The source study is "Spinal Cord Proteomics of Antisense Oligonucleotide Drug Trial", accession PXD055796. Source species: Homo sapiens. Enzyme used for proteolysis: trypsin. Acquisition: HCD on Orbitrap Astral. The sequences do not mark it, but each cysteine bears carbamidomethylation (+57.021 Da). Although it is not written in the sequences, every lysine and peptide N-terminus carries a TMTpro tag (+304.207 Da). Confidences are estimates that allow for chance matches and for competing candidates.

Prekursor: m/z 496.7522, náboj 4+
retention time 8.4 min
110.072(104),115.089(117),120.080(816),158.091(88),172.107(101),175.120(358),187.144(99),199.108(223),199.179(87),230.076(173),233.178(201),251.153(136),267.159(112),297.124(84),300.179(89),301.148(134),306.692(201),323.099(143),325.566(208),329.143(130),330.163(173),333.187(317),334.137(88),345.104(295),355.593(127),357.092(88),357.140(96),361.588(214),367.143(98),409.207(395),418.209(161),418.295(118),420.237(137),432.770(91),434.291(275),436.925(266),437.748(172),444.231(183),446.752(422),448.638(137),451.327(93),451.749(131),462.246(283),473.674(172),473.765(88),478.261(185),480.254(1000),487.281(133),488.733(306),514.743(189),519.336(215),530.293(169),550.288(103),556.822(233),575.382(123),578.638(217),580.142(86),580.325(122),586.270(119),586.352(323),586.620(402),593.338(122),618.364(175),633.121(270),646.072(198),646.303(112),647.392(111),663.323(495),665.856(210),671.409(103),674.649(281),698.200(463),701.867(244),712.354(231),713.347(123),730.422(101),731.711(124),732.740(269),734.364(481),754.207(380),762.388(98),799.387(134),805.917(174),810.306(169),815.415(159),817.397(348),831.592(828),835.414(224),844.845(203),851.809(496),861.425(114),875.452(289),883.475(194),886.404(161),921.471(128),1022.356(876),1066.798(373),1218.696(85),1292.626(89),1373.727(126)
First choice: DENATLDGGDVLFTGR (prob. 99%)
PTMs: only the fixed ones
Chemical formula: C78[13C]7H135N21[15N]2O31
Monoisotopic mass: 1982.9870 Da
Share of listed intensity explained: 26%
Bonds covered: 9 of 15
Neutral mass: 1982.980 Da
Peak identities:
120.08	F immonium
158.09	y1-NH3
175.12	y1
230.08	internal DGG
329.14	internal GGDV
330.16	internal TLD
333.19	y3
345.10	internal DGGD
420.24	b1
462.25	y4-H2O
480.25	y4
593.34	y5
646.30	b3-NH3
663.32	b3
734.36	b4
817.40	b5-H2O
835.41	b5
921.47	y9